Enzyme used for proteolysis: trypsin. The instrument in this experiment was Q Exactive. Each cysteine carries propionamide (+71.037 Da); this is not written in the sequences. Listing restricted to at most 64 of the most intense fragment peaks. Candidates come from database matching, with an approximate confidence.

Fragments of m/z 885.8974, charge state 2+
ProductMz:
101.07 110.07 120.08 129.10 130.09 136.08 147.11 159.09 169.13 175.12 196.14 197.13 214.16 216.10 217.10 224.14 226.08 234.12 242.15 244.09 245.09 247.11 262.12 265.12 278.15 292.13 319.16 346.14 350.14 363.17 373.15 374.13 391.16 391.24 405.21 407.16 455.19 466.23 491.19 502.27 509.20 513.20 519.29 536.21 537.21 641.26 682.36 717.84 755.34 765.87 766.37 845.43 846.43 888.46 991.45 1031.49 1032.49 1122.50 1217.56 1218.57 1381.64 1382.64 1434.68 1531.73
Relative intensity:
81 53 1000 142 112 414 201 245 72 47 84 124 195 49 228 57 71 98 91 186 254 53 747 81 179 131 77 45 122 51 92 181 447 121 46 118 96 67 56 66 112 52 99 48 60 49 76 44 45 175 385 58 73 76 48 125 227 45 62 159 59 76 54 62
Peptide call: FNEYWGEYYQIMK
Certainty: very strong, 99%
Competing matches: none close
Calculated mass: 1769.7759 Da
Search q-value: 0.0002
Assignments:
101.07 immonium Q
120.08 immonium F
129.10 y1-H2O
130.09 y1-NH3
136.08 immonium Y
147.11 y1
159.09 immonium W
214.16 internal QI-CO
216.10 internal NE-CO
226.08 internal NE-H2O
234.12 a2
242.15 internal QI
244.09 internal NE
245.09 b2-NH3
262.12 b2
278.15 y2
292.13 internal YQ
350.14 internal GEY
363.17 a3
373.15 b3-H2O
374.13 b3-NH3
391.16 b3
391.24 y3
405.21 internal YQI
407.16 internal NEY
455.19 internal YYQ
502.27 y4-NH3
513.20 internal GEYY
519.29 y4
536.21 b4-H2O
682.36 y5
755.34 y11++
845.43 y6
1031.49 y8
1217.56 y9